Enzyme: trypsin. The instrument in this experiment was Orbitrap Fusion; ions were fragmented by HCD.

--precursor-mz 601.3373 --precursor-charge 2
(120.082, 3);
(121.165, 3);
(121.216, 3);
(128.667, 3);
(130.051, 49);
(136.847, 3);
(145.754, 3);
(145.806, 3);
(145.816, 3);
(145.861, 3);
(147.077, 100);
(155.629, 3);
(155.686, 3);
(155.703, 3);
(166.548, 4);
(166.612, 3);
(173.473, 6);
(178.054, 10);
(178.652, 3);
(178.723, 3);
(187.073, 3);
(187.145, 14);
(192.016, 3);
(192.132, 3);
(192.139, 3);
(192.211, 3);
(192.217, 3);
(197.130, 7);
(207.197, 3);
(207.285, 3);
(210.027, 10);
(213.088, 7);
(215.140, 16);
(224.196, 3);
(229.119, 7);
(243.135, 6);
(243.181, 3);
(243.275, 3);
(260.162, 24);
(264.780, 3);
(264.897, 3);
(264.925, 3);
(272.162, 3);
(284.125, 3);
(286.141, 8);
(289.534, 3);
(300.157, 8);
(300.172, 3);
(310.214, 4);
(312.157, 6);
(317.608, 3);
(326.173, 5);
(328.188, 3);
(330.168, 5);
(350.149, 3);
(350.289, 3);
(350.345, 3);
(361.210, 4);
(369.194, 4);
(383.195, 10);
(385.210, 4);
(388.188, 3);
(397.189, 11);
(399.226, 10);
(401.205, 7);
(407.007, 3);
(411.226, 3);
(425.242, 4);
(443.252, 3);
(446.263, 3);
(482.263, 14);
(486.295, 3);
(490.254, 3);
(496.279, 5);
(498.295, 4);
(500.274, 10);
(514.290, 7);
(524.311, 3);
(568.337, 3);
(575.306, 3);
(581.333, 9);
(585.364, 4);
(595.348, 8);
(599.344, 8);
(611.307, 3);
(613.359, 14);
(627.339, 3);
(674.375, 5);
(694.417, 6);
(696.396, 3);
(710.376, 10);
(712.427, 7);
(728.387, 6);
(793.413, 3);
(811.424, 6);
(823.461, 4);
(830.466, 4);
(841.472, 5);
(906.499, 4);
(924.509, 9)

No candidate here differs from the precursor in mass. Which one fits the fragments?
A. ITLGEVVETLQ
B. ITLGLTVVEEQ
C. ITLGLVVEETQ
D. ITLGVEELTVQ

A, sequence ITLGEVVETLQ.

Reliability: 0.99
Explained peaks:
mz,ion
147.077,y1
260.162,y2
361.210,y3
490.254,y4
215.140,b2
514.290,b5
613.359,b6
712.427,b7
841.472,b8
130.051,y1-17
243.135,y2-17
197.130,b2-18
310.214,b3-18
496.279,b5-18
595.348,b6-18
694.417,b7-18
823.461,b8-18
924.509,b9-18
187.145,a2
486.295,a5
585.364,a6
187.073,GE internal
229.119,EV internal
272.162,TLG internal
286.141,GEV internal
300.157,LGE internal
312.157,VET-18 internal
328.188,EVV internal
330.168,VET internal
385.210,GEVV internal
399.226,LGEV internal
401.205,TLGE internal
443.252,VETL internal